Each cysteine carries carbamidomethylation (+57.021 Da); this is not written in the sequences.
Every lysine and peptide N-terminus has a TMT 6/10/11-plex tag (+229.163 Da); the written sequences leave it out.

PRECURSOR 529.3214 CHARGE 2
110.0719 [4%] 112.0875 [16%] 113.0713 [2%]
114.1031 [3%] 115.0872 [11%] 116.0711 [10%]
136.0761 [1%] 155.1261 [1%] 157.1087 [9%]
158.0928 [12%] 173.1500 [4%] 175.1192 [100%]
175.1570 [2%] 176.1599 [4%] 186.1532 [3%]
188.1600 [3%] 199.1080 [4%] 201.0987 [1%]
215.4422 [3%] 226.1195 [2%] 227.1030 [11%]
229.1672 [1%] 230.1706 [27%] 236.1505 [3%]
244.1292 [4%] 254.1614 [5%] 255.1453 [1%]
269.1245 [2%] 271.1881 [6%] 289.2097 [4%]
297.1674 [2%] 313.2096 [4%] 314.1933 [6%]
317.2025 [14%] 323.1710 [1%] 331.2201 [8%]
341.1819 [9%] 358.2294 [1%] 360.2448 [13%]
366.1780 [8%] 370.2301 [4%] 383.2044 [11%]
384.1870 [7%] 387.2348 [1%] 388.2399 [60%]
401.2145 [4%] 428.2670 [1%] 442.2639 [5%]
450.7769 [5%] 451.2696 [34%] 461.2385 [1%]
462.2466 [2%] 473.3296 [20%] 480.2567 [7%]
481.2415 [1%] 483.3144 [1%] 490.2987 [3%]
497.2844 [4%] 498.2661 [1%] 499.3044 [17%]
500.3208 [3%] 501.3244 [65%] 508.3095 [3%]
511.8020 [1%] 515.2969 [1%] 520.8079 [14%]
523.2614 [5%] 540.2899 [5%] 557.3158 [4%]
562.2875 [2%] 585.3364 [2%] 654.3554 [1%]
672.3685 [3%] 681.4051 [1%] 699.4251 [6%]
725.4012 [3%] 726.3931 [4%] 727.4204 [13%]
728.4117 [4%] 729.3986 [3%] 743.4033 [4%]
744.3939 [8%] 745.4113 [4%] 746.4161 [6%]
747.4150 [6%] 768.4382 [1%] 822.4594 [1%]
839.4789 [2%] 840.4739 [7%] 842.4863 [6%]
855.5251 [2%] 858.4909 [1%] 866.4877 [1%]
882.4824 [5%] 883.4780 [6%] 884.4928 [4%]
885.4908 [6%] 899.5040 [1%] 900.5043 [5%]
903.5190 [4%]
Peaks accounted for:
175.1192	y1
331.2201	y2
557.3158	y4
317.2025	b1
388.2399	b2
501.3244	b3
727.4204	b5
442.2639	b6^2
157.1087	y1-H2O
158.0928	y1-NH3
313.2096	y2-H2O
314.1933	y2-NH3
540.2899	y4-NH3
370.2301	b2-H2O
483.3144	b3-H2O
866.4877	b6-NH3
289.2097	a1
360.2448	a2
473.3296	a3
699.4251	a5
520.8079	p-NH3^2
199.1080	internal PE-CO
227.1030	internal PE
383.2044	internal PER
112.0875	R-NH3 immonium
230.1706	cleaved tag
Putative peptide: SAIPERR 0.85; alternatively something else 0.15
Calculated monoisotopic mass: 1056.6243 Da
Explained intensity: 59%
Backbone bonds with an ion: 5 of 6

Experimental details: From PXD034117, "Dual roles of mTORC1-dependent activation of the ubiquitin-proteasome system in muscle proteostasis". Organism(s): Mus musculus. Experimental condition: material: skeletal muscle. Digested with trypsin. Analysis was carried out on Q Exactive HF.